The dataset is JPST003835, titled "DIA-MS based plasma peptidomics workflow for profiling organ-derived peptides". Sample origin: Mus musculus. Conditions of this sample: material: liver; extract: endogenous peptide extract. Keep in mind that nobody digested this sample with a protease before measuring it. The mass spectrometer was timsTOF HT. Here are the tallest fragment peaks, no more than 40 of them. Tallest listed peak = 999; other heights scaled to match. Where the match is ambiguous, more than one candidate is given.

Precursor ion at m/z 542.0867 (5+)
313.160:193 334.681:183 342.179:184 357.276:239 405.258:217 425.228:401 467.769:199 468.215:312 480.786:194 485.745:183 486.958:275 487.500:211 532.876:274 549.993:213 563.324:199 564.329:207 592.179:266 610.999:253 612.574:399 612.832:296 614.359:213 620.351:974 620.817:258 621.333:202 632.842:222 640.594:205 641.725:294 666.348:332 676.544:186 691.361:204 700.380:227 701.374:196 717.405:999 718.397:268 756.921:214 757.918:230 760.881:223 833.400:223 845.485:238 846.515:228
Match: MKKGPNGYGFNLHSDKSKPGQFIR (confidence 0.90)
Molecular formula: C121H188N36O33S
Protein match: Na(+)/H(+) exchange regulatory cofactor NHE-RF1 (Nherf1, P70441)
Residues: 152-175
Observed mass: 2705.397 Da
Order not fixed by the main ion series: M1-Y8, G9-N11, H13-S17, Q21-R24
Fragment assignments:
- 717.405: y6
- 620.351: y5
- 610.999: y16^3
- 845.485: y7
- 700.380: y12^2
- 756.921: y13^2
- 691.361: y12-18^2
- 563.324: y4